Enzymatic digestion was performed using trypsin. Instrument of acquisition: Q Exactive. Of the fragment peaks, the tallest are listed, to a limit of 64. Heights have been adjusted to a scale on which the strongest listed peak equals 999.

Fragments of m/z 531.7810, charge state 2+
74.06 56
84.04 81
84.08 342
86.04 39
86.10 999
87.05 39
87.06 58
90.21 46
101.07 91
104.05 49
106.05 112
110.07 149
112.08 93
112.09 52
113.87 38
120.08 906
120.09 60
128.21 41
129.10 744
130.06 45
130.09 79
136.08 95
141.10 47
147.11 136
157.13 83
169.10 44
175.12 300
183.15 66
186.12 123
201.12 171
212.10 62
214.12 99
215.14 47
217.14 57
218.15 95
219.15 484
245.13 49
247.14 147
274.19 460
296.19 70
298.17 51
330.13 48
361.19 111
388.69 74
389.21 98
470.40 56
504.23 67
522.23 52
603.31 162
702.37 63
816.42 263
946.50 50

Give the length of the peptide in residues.
It has 9 residues.

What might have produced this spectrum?
1) FVNVVDDVR	99%

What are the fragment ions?
87.06 → immonium N
112.09 → immonium R-NH3
120.08 → immonium F
175.12 → y1
219.15 → a2
247.14 → b2
274.19 → y2
330.13 → int VDD
361.19 → b3
389.21 → y3
504.23 → y4
603.31 → y5
702.37 → y6
816.42 → y7

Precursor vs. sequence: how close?
The mass error is -2.9 ppm, as the calculated m/z is 531.7826.